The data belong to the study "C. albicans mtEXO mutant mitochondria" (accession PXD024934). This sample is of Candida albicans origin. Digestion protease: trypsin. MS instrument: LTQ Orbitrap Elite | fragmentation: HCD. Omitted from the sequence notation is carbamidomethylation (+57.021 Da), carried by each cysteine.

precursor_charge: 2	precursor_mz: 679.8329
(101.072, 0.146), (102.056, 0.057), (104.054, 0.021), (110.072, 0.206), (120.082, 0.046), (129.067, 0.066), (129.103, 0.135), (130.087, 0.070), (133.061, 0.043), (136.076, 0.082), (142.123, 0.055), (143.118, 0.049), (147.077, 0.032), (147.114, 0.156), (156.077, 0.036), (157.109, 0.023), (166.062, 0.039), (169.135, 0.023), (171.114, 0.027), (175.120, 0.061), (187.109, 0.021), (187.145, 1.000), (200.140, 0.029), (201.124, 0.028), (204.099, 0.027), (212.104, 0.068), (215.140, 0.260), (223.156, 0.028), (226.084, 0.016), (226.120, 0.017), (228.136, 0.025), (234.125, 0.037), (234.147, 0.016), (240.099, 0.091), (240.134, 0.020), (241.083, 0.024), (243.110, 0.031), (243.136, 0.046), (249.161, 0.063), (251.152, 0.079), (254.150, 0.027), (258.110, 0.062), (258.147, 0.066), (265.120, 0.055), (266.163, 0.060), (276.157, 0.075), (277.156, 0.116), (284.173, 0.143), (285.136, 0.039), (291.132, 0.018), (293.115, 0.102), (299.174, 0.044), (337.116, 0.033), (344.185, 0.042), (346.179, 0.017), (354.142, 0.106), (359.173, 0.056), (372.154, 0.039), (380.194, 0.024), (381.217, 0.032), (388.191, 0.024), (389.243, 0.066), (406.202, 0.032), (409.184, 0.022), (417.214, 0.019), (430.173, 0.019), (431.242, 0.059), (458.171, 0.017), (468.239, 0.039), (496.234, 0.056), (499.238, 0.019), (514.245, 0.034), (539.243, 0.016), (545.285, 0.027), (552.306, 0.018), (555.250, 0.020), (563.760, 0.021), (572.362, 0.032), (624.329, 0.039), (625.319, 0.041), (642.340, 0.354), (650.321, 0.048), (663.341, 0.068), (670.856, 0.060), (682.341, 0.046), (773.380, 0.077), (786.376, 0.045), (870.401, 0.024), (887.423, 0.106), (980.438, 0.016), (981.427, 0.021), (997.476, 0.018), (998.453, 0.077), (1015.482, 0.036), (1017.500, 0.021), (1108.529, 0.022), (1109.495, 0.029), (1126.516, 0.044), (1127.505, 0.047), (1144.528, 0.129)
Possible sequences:
1. TIEQNMPNFHK (confidence 0.99)
PTMs: none; Formula: C59H91N17O18S; Calculated monoisotopic mass: 1357.6449 Da; Precursor error: +4.7 ppm; Explained intensity: 63%; Backbone bonds with an ion: 9 of 10; From protein: Large ribosomal subunit protein mL50 (CAALFM_C112280CA, Q5A3N5); Location: 72-82; Protein's organism: Candida albicans; Peptide ends: one end was not made by the enzyme; Residues whose order the peaks leave open: T1-I2
Matched peaks: [(147.114, "y1"), (284.173, "y2"), (431.242, "y3"), (545.285, "y4"), (642.340, "y5"), (773.380, "y6"), (887.423, "y7"), (1015.482, "y8"), (1144.528, "y9"), (215.140, "b2"), (344.185, "b3"), (129.103, "y1-18"), (130.087, "y1-17"), (266.163, "y2-18"), (625.319, "y5-17"), (870.401, "y7-17"), (998.453, "y8-17"), (1126.516, "y9-18"), (1127.505, "y9-17"), (563.760, "y9-18(2+)"), (187.145, "a2"), (212.104, "int PN"), (240.099, "int EQ-18"), (243.110, "int QN"), (243.136, "int IE"), (258.110, "int EQ"), (285.136, "int FH"), (354.142, "int EQN-18"), (359.173, "int PNF"), (372.154, "int EQN"), (496.234, "int PNFH"), (101.072, "Q immonium"), (102.056, "E immonium"), (104.054, "M immonium"), (110.072, "H immonium"), (120.082, "F immonium")]